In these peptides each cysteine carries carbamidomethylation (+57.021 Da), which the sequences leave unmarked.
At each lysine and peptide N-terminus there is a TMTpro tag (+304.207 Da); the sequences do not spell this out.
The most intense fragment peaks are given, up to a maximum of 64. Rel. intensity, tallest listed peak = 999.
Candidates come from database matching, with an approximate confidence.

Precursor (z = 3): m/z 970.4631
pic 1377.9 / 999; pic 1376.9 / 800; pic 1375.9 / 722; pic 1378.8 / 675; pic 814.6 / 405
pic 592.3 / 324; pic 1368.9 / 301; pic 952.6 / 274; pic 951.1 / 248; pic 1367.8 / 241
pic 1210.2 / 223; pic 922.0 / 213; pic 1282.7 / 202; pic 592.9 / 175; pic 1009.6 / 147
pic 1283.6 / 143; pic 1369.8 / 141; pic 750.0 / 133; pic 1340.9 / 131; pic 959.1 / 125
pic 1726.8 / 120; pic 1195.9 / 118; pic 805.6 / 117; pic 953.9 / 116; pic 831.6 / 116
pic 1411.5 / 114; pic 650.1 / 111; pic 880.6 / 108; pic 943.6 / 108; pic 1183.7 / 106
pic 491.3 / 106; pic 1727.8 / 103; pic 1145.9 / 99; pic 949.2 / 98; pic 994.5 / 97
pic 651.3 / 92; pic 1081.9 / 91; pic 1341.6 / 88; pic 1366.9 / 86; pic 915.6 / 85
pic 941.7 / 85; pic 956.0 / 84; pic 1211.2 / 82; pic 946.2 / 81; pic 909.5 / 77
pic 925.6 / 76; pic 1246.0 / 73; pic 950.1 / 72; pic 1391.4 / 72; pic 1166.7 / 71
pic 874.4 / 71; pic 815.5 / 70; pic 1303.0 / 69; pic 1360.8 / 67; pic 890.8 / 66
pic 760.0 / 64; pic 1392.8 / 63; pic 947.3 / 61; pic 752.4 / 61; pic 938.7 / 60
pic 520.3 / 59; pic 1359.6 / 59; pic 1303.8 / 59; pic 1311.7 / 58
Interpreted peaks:
- y4, 491.3
- b2, 520.3
- y7^2, 592.3
- y8^2, 650.1
- y10^2, 750.0
- b4, 752.4
- y11-H2O^2, 805.6
- y11^2, 814.6
- b5, 880.6
- y13^2, 915.6
- y14^2, 951.1
- b6, 1009.6
- b15^2, 1145.9
- y7-NH3, 1166.7
- y7, 1183.7
- y18^2, 1195.9
- b16^2, 1210.2
- b17^2, 1246.0
- b9, 1282.7
- b9 iso1, 1283.6
- b13, 1726.8
- b13 iso1, 1727.8
Best hit: SQMTQEASDEAEDMKEAMNR
Conf.: very strong, 99%
Elemental formula: C104[13C]14H195N29[15N]4O45S3; Share of listed intensity explained: 31%; Backbone bonds with an ion: 12 of 19; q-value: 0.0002; Protein: Ankycorbin (RAI14, Q9P0K7); Protein positions: 617-636; Taxon: Homo sapiens; Neutral mass: 2908.367 Da

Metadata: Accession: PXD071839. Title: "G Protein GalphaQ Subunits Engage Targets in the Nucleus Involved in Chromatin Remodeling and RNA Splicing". The sample comes from Homo sapiens. Recorded for this sample: strain: HEK293A; material: cells; extract: streptavidin pulldown of biotinylated proteins; multiplexed conditions: Galphaq(Q209L)-TurboID, Galphaq(wild type)-TurboID, TurboID-CaaX control. Proteins were cut into peptides with trypsin. Acquisition: CID on Orbitrap Fusion. Fragment masses are of low resolution, good to about 0.5 m/z.